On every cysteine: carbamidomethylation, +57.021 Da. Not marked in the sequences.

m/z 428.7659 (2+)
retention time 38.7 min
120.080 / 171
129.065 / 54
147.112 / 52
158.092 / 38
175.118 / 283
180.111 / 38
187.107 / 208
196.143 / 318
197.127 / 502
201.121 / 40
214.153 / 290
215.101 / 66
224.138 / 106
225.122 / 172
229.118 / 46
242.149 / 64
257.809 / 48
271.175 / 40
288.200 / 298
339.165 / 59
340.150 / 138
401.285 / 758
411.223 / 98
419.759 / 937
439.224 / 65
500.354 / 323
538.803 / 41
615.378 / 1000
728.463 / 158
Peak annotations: 175.12 -> y1 +R, 288.20 -> y2 +L, 401.29 -> y3 +L, 500.35 -> y4 +V, 615.38 -> y5 +D, 728.46 -> y6 +L, 242.15 -> b2 +QL, 158.09 -> y1-17, 271.18 -> y2-17, 224.14 -> b2-18, 225.12 -> b2-17, 339.17 -> b3-18, 340.15 -> b3-17, 214.15 -> a2, 419.76 -> precursor-18^2, 187.11 -> int DV-28, 201.12 -> int LD-28, 215.10 -> int DV, 229.12 -> int LD
Rank 1: QLDVLLR
Confidence in the match: almost certain, 99%
PTMs: none; Monoisotopic mass: 855.5178 Da; Precursor mass error: -0.6 ppm; Bond coverage: 6 of 6; From protein: Uncharacterized protein B0464.6 (B0464.6, Q03564); Protein's organism: Caenorhabditis elegans

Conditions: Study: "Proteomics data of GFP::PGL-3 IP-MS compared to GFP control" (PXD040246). Taxon: Caenorhabditis elegans. Sample conditions: material: embryos; treatment: heat stress (26 °C); extract: GFP-Trap immunoprecipitation. Digestion protease: trypsin. Instrument: Orbitrap Exploris 480; fragmentation: HCD.